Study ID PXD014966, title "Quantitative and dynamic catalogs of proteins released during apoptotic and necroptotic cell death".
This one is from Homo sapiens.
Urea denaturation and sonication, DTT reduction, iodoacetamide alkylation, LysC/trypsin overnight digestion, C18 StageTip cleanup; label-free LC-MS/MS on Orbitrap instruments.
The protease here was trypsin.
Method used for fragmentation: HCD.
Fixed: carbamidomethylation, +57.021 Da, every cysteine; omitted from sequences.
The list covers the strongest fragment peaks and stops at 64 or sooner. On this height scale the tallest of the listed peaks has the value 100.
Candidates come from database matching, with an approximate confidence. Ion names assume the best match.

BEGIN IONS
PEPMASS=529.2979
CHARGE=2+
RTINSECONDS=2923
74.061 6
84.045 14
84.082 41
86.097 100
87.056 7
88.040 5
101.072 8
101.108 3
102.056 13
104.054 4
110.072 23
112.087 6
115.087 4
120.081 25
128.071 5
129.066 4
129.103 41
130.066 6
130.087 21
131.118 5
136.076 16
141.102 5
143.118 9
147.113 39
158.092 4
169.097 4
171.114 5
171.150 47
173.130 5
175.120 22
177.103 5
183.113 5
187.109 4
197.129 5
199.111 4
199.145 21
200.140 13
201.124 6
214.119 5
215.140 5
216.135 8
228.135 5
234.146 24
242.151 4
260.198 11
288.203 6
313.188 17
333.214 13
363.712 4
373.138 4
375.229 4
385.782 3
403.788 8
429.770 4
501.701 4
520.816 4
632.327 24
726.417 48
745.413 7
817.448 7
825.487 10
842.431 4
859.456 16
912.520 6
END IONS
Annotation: y_1 = 147.113 | y_2 = 260.198 | y_3 = 375.229 | y_6 = 632.327 | y_7 = 745.413 | y_8 = 859.456 | b_2 = 199.145 | b_3 = 313.188 | y_1-18 = 129.103 | y_1-17 = 130.087 | y_8-17 = 842.431 | a_2 = 171.150 | internal IGA = 242.151 | internal GAED = 373.138 | imm(E-18) = 84.045 | imm(K-17) = 84.082 | imm(L/I) = 86.097 | imm(N) = 87.056 | imm(D) = 88.040 | imm(K) = 101.108 | imm(E) = 102.056
Call: VVNIGAEDLK
How sure: secure, 99%
Close rivals: none
PTMs: none; Monoisotopic mass: 1056.5815 Da; Backbone bonds with an ion: 6 of 9; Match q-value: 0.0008; Taxon: Homo sapiens; Measured neutral mass: 1056.581 Da; Termini: one end was not made by the enzyme